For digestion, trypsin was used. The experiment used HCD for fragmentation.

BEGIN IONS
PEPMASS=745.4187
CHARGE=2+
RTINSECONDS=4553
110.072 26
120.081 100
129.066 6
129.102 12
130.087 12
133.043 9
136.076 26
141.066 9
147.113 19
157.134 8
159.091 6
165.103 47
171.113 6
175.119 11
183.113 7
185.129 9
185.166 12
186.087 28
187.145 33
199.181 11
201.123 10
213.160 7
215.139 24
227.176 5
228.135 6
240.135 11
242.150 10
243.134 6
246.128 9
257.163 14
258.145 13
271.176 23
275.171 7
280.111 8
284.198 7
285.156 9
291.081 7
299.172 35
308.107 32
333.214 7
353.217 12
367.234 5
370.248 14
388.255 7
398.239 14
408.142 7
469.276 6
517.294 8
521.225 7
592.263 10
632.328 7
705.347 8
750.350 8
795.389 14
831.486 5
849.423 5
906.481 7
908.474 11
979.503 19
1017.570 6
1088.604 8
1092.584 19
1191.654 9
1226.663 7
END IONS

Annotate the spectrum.
129.102	y1-H2O
130.087	y1-NH3
136.076	immonium Y
147.113	y1
186.087	b3
242.150	int. GAL
257.163	y2-H2O
258.145	y2-NH3
271.176	a4
275.171	y2
284.198	int. ALV
299.172	b4
388.255	y3
398.239	b5
408.142	int. YDE
517.294	y4
521.225	int. IYDE
632.328	y5
795.389	y6
908.474	y7
979.503	y8
1092.584	y9
1191.654	y10

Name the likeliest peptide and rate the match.
GGALVLAIYDEIQK
P(correct): 0.99